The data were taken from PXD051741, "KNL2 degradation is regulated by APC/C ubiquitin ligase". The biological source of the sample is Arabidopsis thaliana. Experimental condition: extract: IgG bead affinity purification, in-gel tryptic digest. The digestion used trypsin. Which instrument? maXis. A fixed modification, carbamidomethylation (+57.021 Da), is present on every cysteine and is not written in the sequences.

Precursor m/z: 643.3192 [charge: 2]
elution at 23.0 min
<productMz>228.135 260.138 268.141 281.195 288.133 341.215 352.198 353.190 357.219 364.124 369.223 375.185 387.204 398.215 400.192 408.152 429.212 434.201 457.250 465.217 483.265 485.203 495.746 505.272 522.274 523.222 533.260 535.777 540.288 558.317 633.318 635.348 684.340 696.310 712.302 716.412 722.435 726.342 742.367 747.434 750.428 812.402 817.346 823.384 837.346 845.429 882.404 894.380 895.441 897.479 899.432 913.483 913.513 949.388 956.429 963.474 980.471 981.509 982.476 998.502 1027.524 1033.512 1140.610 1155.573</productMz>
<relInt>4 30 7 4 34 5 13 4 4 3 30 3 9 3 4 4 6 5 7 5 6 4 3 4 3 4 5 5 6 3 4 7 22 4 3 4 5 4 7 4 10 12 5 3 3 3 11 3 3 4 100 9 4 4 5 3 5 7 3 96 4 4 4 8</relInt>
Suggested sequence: TWVSQNSNPPR
Estimated confidence: secure, 99%
Modified residues: none | Calculated monoisotopic mass: 1284.6211 Da | Mass error: +2.1 ppm | Cleavages seen: 6 of 10 | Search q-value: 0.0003 | Measured neutral mass: 1284.624 Da
Identified fragments: [(369.223, "y3"), (483.265, "y4"), (684.340, "y6"), (812.402, "y7"), (899.432, "y8"), (998.502, "y9"), (288.133, "b2"), (387.204, "b3"), (352.198, "y3-NH3"), (882.404, "y8-NH3"), (260.138, "a2"), (429.212, "VSQN internal")]